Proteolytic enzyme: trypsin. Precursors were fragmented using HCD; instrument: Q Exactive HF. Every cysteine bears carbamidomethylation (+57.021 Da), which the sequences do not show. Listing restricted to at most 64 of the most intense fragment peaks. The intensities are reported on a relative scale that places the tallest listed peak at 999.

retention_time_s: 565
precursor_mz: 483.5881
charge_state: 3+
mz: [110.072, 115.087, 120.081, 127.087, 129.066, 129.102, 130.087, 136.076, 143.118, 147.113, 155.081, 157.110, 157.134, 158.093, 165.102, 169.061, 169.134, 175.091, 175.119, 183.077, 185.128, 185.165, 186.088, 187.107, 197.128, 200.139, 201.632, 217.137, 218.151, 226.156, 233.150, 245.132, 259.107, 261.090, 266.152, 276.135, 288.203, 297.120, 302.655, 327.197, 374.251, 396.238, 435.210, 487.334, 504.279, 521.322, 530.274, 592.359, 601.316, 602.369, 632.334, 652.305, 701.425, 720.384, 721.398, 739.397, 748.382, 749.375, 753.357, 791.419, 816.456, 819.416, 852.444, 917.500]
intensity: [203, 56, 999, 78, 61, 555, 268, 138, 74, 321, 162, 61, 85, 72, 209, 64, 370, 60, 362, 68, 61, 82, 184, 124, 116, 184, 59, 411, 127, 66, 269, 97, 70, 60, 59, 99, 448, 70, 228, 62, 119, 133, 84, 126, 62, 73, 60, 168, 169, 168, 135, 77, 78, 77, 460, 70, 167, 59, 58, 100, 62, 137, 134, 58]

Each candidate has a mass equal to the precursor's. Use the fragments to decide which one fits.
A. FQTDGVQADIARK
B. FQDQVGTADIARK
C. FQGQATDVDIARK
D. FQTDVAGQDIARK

FQGQATDVDIARK, choice C.

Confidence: 99%
Assignments: y1 (147.113); y3 (374.251); y4 (487.334); y5 (602.369); y6 (701.425); y7 (816.456); y8 (917.500); b2 (276.135); y1-H2O (129.102); y1-NH3 (130.087); b2-NH3 (259.107); F immonium (120.081)